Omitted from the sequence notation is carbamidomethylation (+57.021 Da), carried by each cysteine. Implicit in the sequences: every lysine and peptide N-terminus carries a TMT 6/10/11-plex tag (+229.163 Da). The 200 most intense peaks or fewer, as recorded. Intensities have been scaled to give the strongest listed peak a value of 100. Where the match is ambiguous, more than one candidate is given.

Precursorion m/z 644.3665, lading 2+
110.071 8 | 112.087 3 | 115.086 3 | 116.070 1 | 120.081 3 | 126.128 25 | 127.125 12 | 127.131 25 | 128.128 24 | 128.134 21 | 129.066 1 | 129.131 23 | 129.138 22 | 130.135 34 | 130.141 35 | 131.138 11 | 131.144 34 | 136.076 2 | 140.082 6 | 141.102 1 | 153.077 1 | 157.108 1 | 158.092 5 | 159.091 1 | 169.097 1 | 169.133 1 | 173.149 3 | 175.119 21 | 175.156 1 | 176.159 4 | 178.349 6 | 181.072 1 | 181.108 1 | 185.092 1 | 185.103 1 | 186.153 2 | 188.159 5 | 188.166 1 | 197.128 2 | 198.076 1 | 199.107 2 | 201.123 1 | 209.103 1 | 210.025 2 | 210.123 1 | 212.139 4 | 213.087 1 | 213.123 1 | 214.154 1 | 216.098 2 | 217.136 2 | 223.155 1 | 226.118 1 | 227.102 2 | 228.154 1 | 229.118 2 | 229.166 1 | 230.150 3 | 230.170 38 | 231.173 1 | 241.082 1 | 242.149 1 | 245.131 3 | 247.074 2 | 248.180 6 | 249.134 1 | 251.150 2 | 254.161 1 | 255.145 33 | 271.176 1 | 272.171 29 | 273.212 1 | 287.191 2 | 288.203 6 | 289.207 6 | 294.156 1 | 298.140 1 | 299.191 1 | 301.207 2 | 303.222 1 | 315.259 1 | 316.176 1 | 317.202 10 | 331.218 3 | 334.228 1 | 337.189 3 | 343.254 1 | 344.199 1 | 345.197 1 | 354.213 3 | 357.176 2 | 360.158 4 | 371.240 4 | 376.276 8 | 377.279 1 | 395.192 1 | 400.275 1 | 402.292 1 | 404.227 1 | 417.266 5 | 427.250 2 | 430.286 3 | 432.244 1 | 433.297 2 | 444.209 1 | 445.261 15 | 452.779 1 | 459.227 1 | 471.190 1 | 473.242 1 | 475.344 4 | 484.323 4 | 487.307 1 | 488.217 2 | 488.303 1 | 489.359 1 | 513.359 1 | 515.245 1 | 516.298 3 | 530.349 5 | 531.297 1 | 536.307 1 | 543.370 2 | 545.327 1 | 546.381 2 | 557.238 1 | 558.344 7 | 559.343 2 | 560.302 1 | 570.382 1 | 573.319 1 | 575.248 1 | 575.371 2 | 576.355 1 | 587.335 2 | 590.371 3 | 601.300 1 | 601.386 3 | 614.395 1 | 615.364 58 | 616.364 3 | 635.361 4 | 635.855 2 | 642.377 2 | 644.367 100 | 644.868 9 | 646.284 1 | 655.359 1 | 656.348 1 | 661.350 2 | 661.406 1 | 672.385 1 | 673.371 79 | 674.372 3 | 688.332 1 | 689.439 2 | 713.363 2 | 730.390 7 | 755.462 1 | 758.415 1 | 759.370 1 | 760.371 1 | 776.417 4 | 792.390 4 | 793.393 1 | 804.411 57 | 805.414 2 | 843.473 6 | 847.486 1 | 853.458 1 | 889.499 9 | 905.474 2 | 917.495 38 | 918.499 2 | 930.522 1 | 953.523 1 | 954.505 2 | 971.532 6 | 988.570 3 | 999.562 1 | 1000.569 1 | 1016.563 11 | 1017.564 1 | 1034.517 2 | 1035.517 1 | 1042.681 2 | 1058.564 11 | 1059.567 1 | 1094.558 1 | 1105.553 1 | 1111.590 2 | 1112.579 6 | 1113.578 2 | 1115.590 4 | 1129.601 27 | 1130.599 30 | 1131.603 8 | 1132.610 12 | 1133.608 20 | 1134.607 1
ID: SQIDMLVPR, probability 0.99
Precursor error: -2.7 ppm; Matched intensity: 73%; Backbone bonds with an ion: 8 of 8; From protein: Mitofusin-2 (MFN2, O95140); Location: 511-519; Residues whose order the peaks leave open: none
Peak assignments: 175.12 = y1 +R, 272.17 = y2 +P, 371.24 = y3 +V, 484.32 = y4 +L, 615.36 = y5 +M, 730.39 = y6 +D, 843.47 = y7 +I, 971.53 = y8 +Q, 317.20 = b1 +S, 445.26 = b2 +Q, 558.34 = b3 +I, 673.37 = b4 +D, 804.41 = b5 +M, 917.50 = b6 +L, 1016.56 = b7 +V, 157.11 = y1-H2O, 158.09 = y1-NH3, 254.16 = y2-H2O, 255.15 = y2-NH3, 354.21 = y3-NH3, 713.36 = y6-NH3, 953.52 = y8-H2O, 954.51 = y8-NH3, 427.25 = b2-H2O, 655.36 = b4-H2O, 656.35 = b4-NH3, 417.27 = a2, 530.35 = a3, 776.42 = a5, 889.50 = a6, 988.57 = a7, 635.36 = parent-H2O++, 635.86 = parent-NH3++, 644.37 = parent++, 169.13 = internal VP-CO, 197.13 = internal VP, 201.12 = internal ID-CO, 214.15 = internal QI-CO, 217.14 = internal ML-CO, 229.12 = internal ID, 242.15 = internal QI, 245.13 = internal ML, 247.07 = internal DM, 344.20 = internal MLV, 357.18 = internal QID, 360.16 = internal IDM, 459.23 = internal DMLV, 473.24 = internal IDML, 488.22 = internal QIDM, 112.09 = R-NH3 immonium, 230.17 = cleaved tag, 126.13 = tag reporter, 127.13 = tag reporter, 127.13 = tag reporter, 128.13 = tag reporter, 128.13 = tag reporter, 129.13 = tag reporter, 129.14 = tag reporter, 130.14 = tag reporter, 130.14 = tag reporter, 131.14 = tag reporter, 131.14 = tag reporter, 231.17 = cleaved tag isotope, 559.34 = b3 isotope, 616.36 = y5 isotope, 644.87 = parent++ isotope, 674.37 = b4 isotope, 805.41 = b5 isotope, 918.50 = b6 isotope, 1017.56 = b7 isotope

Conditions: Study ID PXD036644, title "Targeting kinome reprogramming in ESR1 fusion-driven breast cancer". The study covers Homo sapiens and Mus musculus. Recorded for this sample: material: patient-derived xenograft tumor; clinical group: ER-positive breast cancer; fraction: 04. Protease: trypsin. Setup: LTQ Orbitrap, HCD.